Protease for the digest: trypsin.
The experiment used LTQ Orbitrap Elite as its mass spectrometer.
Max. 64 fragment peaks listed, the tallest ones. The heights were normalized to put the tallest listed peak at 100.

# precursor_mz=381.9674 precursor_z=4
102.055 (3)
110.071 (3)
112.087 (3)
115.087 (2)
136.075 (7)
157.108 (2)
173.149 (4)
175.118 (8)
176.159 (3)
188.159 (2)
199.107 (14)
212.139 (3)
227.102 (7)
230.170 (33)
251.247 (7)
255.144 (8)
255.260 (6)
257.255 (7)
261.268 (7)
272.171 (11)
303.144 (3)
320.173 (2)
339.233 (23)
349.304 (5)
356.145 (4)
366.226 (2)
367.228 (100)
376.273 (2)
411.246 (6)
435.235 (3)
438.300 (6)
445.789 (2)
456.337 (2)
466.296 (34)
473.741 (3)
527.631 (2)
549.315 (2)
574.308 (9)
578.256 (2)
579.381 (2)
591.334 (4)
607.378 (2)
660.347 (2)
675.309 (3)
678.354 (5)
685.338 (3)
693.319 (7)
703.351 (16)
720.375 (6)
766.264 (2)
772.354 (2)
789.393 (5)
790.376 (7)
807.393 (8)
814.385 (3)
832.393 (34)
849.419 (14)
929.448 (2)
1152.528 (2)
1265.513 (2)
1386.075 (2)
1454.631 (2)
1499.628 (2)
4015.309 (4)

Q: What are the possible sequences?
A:
1) (tmt)-HVLPEEYRPR (prob. 0.99)

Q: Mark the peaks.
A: imm E = 102.055, imm H = 110.071, imm R-NH3 = 112.087, imm Y = 136.075, y1-H2O = 157.108, y1 = 175.118, int PE-CO = 199.107, int PE = 227.102, cleaved tag = 230.170, y2-NH3 = 255.144, y2 = 272.171, int YR = 320.173, a1 = 339.233, int PEE = 356.145, b1 = 367.228, y3-NH3 = 411.246, a2 = 438.300, b2 = 466.296, y7++ = 473.741, y4-NH3 = 574.308, int EEYR = 578.256, b3 = 579.381, y4 = 591.334, int PEEYR = 675.309, y5-NH3 = 703.351, y5 = 720.375, y6-NH3 = 832.393, y6 = 849.419, y7-NH3 = 929.448

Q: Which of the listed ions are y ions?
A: y1, y2, y4, y5, y6 and y7.